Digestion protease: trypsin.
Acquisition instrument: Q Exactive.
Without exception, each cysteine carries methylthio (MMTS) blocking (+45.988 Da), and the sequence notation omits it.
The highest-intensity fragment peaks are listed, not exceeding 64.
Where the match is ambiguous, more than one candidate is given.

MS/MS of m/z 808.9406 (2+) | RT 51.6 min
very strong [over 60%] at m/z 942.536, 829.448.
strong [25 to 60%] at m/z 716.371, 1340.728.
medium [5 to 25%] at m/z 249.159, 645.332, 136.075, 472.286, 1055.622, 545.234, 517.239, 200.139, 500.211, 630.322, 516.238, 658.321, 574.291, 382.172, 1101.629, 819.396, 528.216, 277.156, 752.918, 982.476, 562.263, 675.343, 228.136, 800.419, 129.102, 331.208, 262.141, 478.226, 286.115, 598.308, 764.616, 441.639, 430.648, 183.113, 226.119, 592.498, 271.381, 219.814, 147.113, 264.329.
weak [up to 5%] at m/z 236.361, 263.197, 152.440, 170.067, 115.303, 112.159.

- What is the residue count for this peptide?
  Residues: 15.

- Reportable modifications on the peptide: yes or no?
  No, none to report.

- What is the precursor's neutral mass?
  1615.867 Da [(m/z − 1.00728) × 2].

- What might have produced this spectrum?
  LYGNNIILAANEVGR, almost certain, 99%

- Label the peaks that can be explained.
  136.075 Y immonium, 200.139 NI-CO internal, 228.136 NI internal, 249.159 a2, 277.156 b2, 286.115 GNN internal, 331.208 y3, 545.234 b5-NH3, 562.263 b5, 574.291 y5, 645.332 y6, 658.321 b6-NH3, 675.343 b6, 716.371 y7, 800.419 p-NH3 2+, 829.448 y8, 942.536 y9, 1055.622 y10, 1340.728 y13

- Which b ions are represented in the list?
  b2, b5 and b6.

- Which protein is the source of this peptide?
  ATP synthase subunit gamma (LOC103510009, A0A1S4ECU0), residues 138 to 152; number of other genes with the same peptide: 1.

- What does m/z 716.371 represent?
  The ion observed at m/z 716.371 is y7. It represents the last 7 residues (AANEVGR), charge 1+.

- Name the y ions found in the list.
  y3, y5, y6, y7, y8, y9, y10 and y13.